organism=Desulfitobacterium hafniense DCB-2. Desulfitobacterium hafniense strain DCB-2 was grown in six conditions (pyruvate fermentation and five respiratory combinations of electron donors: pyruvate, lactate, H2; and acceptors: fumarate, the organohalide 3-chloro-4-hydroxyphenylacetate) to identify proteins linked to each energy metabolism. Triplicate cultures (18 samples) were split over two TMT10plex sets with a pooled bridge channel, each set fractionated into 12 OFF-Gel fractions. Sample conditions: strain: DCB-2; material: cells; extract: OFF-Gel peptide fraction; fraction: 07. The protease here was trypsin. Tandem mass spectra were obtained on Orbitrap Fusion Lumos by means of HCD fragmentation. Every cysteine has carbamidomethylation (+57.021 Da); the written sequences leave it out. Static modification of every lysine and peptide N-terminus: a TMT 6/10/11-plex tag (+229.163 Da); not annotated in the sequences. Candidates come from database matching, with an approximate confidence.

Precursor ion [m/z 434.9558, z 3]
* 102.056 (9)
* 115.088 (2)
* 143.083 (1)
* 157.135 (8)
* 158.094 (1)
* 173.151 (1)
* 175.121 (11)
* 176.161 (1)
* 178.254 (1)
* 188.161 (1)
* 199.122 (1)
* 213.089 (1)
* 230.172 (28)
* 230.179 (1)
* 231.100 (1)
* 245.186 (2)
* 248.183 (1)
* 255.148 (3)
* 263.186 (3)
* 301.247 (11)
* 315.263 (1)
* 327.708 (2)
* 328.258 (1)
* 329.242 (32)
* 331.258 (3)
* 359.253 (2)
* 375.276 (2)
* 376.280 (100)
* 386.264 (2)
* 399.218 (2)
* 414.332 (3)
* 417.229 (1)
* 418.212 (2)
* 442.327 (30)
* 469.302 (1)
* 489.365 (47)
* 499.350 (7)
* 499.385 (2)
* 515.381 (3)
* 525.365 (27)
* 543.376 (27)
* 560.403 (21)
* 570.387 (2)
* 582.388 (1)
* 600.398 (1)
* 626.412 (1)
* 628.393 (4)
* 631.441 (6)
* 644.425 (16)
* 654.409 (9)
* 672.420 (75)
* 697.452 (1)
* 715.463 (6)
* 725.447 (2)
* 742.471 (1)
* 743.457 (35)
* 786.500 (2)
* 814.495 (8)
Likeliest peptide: VLTEAAIK
Est. probability: 99%
Alternative assignments: none found
PTMs: only the fixed ones
Formula: C54[13C]8H109N11[15N]2O16
Calculated mass: 1301.8324 Da
Error: +10.1 ppm
Intensity explained: 88%
Bond coverage: 7 of 7
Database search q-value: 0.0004
From protein: DNA-directed RNA polymerase subunit beta' (rpoC, Q250N9)
Marked peaks: 376.280 y1, 489.365 y2, 245.186 y2^2, 560.403 y3, 631.441 y4, 329.242 b1, 442.327 b2, 543.376 b3, 672.420 b4, 743.457 b5, 814.495 b6, 359.253 y1-NH3, 742.471 y5-H2O, 525.365 b3-H2O, 654.409 b4-H2O, 725.447 b5-H2O, 301.247 a1, 414.332 a2, 515.381 a3, 644.425 a4, 715.463 a5, 786.500 a6, 115.088 internal AA-CO, 143.083 internal AA, 213.089 internal TE-H2O, 231.100 internal TE, 102.056 imm. E, 230.172 intact tag